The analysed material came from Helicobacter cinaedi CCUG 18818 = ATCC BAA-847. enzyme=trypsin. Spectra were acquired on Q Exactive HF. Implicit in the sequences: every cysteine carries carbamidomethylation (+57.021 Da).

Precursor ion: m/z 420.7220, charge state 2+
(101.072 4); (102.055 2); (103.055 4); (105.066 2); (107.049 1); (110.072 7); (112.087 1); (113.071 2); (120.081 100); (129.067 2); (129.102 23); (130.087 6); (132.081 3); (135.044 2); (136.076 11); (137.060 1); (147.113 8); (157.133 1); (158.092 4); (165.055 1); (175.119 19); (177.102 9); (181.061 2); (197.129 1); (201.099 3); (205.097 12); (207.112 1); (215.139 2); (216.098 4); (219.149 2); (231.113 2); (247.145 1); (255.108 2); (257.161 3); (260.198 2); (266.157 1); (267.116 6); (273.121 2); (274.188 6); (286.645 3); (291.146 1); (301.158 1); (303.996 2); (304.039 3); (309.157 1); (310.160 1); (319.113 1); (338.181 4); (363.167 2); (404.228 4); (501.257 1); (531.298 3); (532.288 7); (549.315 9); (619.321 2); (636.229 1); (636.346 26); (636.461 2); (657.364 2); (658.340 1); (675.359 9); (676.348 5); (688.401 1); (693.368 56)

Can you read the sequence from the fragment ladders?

The precursor at m/z 420.7220, charge 2+, has a neutral mass of 839.429 Da.

y ladder as read from the C-terminus, with water plus a proton (19.018) as the base:
y1 175.119: +156.101 = R
y2 274.188: +99.069 = V
y4 549.315: +275.127 = a mass that would fit F + Q, or K + M(+15.99)
y5 636.346: +87.031 = S
y6 693.368: +57.022 = G
From the last y ion to the whole peptide (MH+): 147.07 = F

From these steps alone: FGS<gap 275.127>VR.

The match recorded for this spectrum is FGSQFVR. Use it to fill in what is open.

QF accounts for the 275.127 gap (calc. 275.127).
Its calculated mass is 839.429 Da, and the precursor gives 839.429.

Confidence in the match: near certain
Ions assigned: 120.081 (F immonium), 693.368 (y6), 636.346 (y5), 175.119 (y1), 205.097 (b2), 177.102 (a2), 675.359 (y6-H2O), 549.315 (y4), 532.288 (y4-NH3), 274.188 (y2), 676.348 (y6-NH3), 338.181 (y6-H2O++), 216.098 (int SQ), 101.072 (Q immonium), 158.092 (y1-NH3), 404.228 (y3-NH3), 257.161 (y2-NH3), 273.121 (int GSQ), 363.167 (int SQF), 219.149 (int FV-CO), 255.108 (int GSQ-H2O), 619.321 (y5-NH3), 112.087 (R-NH3 immonium), 310.160 (y5-NH3++), 247.145 (int FV)